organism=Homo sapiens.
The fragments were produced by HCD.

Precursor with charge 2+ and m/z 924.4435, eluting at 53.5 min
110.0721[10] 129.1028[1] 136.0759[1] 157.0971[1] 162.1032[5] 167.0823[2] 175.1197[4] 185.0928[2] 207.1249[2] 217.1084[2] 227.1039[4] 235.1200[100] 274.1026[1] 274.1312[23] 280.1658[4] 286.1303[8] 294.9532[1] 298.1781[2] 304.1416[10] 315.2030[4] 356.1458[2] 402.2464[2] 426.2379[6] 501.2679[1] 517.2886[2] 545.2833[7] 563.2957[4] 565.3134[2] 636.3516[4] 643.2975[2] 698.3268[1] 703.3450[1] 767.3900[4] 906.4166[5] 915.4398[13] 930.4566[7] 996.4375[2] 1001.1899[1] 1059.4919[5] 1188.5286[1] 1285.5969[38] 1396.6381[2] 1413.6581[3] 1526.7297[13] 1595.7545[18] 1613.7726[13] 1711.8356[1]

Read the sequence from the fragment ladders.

The precursor, m/z 924.4435 with charge state 2+, has neutral mass 1846.872 Da.

In the y series, reading runs from the C-terminus and begins at water plus a proton (19.018):
y1 175.1197: +156.1019 = R
y3 402.2464: +227.1267 = a mass that would fit A + R, or L/I + N, or Q + V
y4 565.3134: +163.0670 = Y
y5 636.3516: +71.0382 = A
y6 767.3900: +131.0384 = M
y7 930.4566: +163.0666 = Y
y8 1059.4919: +129.0353 = E
y9 1188.5286: +129.0367 = E
y10 1285.5969: +97.0683 = P
y11 1413.6581: +128.0612 = Q
y12 1526.7297: +113.0716 = L/I
y13 1613.7726: +87.0429 = S
The whole peptide (MH+) lies 234.11 above the last y ion, matching a mass that would fit A + Y, or F + S, or H + P

Stepping through the b ions from the N-terminus, beginning from a proton (1.007):
b2 235.1200: +234.1127 = a mass that would fit A + Y, or F + S, or H + P
b ion 563.2957: +328.1757 = an unread stretch

Together the steps give {234.1127}SLQPEEYMAY{227.1267}R, with each open stretch written as its mass. Read L as L or I.

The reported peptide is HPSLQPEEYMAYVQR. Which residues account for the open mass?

- HP: calculated 234.112, observed 234.1127
- VQ: calculated 227.127, observed 227.1267
Calculated mass 1846.867 Da; observed 1846.872 Da.

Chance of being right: 0.98
Peaks accounted for:
235.1200 → b2
1285.5969 → y10
1595.7545 → y13-18
915.4398 → precursor-18^2+
1526.7297 → y12
1613.7726 → y13
304.1416 → b3-18
110.0721 → immonium H
930.4566 → y7
545.2833 → b5-18
426.2379 → int(PSLQ)
1059.4919 → y8
175.1197 → y1
280.1658 → int(PSL-18)
563.2957 → b5
767.3900 → y6
636.3516 → y5
227.1039 → int(PE)
1413.6581 → y11
402.2464 → y3
167.0823 → int(PS-18)
185.0928 → int(PS)
565.3134 → y4
207.1249 → a2
643.2975 → y10^2+
217.1084 → b2-18
356.1458 → int(PEE)
1396.6381 → y11-17
298.1781 → int(PSL)
1188.5286 → y9
698.3268 → y11-18^2+
136.0759 → immonium Y
157.0971 → int(PS-28)